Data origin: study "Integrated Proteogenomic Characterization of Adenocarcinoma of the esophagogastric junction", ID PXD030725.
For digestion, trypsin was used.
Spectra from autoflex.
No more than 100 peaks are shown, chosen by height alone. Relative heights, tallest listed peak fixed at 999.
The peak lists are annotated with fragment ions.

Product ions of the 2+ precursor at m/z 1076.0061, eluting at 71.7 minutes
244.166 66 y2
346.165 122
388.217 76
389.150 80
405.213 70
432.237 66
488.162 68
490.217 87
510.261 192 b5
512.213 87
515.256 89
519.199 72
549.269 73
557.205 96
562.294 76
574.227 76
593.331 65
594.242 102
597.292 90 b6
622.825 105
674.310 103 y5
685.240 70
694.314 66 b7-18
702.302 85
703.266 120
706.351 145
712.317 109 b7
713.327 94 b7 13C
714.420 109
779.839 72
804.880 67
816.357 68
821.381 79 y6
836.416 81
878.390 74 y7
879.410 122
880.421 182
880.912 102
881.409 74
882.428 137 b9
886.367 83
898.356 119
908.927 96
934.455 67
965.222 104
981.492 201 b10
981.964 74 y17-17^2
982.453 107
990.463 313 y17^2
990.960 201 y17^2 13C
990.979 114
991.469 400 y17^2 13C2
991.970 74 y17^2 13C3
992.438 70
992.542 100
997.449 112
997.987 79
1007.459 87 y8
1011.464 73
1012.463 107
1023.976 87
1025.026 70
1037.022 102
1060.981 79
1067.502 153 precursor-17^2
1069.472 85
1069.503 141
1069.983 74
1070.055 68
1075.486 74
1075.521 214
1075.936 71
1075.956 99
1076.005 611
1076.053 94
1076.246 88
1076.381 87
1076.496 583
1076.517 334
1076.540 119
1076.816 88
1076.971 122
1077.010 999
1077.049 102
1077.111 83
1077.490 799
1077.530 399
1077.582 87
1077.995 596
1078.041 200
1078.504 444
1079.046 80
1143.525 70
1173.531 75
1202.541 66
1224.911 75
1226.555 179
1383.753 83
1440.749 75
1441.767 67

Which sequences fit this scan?
* GNPQLSDGLVYEGFWEDPK (very strong, 99%)